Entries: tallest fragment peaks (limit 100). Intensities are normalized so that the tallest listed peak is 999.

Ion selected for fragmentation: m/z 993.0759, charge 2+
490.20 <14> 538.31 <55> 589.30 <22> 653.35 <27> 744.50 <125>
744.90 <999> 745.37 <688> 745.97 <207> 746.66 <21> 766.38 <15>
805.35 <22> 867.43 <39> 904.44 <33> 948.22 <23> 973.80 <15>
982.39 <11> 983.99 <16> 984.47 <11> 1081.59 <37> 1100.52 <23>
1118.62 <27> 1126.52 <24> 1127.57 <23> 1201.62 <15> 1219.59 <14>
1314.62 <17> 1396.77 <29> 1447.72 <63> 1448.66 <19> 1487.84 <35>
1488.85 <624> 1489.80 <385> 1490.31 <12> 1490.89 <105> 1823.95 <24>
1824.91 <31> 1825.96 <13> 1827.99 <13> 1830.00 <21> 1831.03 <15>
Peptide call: (+304.21)-GQVSEVTLTLDSK(+304.21)
Assignment confidence: very likely
PTMs: a TMTpro tag on the N-terminus and a TMTpro tag on K13
Chemical formula: C74[13C]14H151N17[15N]4O29
Mass error: +1.8 ppm
Observed mass: 1984.137 Da
Peptide ends: one end was not made by the enzyme
Peak labels: 490.20 [b2], 538.31 [y2], 589.30 [b3], 653.35 [y3], 766.38 [y4], 805.35 [b5], 867.43 [y5], 904.44 [b6], 1081.59 [y7], 1100.52 [b8-H2O], 1118.62 [b8], 1201.62 [b9-H2O], 1219.59 [b9], 1396.77 [y10], 1447.72 [b11], 1448.66 [b11 isotope]

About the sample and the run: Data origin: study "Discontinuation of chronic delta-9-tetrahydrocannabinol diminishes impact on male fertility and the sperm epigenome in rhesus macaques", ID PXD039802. Sample species: Macaca mulatta. Sample conditions: run type: fraction series; material: seminal fluid; mixed conditions: pre-THC, moderate THC, heavy THC and post-discontinuation samples plus pooled reference. Digestion enzyme: trypsin. Source instrument: Orbitrap Fusion. Low-resolution MS/MS; allow 0.5 m/z on fragment masses.